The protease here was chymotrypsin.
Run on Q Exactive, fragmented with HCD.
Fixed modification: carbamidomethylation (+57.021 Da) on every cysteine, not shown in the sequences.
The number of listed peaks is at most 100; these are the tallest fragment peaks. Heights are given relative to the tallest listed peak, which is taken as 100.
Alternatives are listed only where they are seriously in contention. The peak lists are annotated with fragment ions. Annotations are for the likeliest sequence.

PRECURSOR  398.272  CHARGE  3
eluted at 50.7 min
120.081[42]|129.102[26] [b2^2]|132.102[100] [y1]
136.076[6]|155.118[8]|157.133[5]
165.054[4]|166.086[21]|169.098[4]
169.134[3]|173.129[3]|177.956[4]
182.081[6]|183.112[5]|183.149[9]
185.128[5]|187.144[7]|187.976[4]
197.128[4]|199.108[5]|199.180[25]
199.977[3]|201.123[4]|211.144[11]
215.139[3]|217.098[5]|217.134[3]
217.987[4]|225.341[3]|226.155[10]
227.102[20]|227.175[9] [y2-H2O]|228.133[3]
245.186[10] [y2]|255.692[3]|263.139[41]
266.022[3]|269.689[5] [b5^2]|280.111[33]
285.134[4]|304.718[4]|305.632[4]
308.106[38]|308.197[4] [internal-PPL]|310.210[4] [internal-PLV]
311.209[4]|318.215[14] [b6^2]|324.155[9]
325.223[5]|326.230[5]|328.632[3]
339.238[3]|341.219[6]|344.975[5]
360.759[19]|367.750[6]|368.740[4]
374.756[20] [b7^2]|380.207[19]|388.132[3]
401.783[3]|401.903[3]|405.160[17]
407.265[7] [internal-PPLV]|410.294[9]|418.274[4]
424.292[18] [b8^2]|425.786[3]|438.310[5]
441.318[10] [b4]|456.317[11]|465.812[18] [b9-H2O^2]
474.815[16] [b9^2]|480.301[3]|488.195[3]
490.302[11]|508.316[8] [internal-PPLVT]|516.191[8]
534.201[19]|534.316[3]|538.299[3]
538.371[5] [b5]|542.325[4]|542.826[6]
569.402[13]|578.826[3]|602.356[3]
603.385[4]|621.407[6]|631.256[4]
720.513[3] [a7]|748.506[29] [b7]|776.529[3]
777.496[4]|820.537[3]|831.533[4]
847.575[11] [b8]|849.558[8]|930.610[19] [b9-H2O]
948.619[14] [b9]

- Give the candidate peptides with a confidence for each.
  * KKLAPPLVTLL, 0.99

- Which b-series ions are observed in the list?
  b2, b4, b5, b6, b7, b8 and b9.